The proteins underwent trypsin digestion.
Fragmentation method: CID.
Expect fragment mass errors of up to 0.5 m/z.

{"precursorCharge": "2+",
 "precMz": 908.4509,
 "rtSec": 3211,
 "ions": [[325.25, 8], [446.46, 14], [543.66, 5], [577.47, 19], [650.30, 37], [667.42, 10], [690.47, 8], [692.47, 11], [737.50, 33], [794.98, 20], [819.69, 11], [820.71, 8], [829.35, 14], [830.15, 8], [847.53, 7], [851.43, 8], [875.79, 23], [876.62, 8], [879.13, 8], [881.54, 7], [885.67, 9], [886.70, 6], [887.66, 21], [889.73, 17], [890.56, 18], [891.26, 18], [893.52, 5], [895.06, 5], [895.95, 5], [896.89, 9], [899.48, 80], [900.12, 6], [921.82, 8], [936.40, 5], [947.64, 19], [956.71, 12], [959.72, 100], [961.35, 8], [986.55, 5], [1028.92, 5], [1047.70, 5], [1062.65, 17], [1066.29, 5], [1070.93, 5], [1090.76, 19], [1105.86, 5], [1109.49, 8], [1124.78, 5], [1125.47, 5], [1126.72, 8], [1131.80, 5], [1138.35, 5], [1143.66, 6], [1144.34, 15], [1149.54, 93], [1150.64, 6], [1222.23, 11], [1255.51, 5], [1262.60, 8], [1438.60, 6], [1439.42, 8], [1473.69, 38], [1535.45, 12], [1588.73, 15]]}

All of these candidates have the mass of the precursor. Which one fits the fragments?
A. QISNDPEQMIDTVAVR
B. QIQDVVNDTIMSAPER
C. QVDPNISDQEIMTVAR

The answer is C. Matched b and y ions stand at 0 for A, 2 for B and 14 for C.

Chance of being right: 99%
Identified fragments: 325.25 = b3-H2O, 446.46 = y4, 577.47 = y5, 650.30 = b6-NH3, 667.42 = b6, 690.47 = y6, 737.50 = y13++ or b7-NH3, 794.98 = y14++, 819.69 = y7, 851.43 = b8-H2O, 899.48 = p-H2O++, 947.64 = y8, 1062.65 = y9, 1109.49 = b10-NH3, 1126.72 = b10, 1131.80 = y10-H2O, 1149.54 = y10, 1150.64 = y10 isotope, 1262.60 = y11, 1473.69 = y13, 1588.73 = y14